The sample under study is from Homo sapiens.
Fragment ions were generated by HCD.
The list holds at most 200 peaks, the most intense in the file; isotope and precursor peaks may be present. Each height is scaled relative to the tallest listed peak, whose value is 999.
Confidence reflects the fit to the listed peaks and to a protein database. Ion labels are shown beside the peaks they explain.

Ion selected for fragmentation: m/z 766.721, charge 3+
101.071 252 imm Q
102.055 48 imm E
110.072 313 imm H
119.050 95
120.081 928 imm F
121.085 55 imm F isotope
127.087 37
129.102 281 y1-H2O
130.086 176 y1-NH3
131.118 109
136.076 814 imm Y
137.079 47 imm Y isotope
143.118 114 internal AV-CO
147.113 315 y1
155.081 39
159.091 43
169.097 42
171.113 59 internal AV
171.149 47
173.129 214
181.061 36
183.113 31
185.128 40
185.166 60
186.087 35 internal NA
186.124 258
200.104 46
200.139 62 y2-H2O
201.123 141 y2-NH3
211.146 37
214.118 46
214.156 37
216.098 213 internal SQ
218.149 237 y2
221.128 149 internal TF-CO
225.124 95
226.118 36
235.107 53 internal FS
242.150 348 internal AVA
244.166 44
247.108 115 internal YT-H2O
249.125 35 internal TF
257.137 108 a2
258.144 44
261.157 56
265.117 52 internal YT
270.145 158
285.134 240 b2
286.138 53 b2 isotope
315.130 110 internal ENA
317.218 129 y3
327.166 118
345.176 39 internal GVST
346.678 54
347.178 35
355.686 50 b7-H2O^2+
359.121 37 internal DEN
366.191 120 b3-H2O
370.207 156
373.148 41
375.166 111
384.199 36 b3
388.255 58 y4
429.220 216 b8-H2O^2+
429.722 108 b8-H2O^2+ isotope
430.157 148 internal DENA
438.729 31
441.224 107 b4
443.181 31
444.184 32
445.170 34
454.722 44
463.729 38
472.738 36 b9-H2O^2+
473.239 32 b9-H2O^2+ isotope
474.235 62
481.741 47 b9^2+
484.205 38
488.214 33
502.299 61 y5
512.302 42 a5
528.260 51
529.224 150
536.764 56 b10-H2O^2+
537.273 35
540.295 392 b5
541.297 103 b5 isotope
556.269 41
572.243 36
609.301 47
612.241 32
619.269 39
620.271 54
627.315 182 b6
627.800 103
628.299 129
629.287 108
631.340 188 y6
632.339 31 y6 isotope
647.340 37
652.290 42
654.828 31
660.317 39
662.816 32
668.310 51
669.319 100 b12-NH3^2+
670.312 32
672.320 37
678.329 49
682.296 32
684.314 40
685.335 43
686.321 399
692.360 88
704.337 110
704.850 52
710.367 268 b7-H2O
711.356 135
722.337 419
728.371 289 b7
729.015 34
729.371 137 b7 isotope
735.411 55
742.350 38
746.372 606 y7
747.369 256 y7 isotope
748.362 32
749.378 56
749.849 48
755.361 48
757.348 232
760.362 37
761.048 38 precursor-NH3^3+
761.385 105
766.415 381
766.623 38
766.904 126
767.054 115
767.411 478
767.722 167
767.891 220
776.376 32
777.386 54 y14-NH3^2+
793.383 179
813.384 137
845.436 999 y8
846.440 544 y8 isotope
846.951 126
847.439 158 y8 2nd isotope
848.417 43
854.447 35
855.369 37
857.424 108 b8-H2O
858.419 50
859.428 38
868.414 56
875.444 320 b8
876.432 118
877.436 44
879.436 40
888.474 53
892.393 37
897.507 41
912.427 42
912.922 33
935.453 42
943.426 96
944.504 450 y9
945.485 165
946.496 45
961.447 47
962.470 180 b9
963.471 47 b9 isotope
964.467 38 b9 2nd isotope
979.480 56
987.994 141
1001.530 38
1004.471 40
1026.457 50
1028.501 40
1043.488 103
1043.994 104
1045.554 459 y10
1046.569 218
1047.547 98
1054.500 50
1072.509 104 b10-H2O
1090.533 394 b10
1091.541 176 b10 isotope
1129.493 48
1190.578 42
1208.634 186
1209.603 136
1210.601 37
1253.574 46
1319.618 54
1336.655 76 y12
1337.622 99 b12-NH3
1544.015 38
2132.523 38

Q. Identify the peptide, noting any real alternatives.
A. HFVGVSTFSQYTVVDENAVAK, 0.99

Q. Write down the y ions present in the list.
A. y1, y2, y3, y4, y5, y6, y7, y8, y9, y10 and y12.

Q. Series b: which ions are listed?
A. b2, b3, b4, b5, b6, b7, b8, b9 and b10.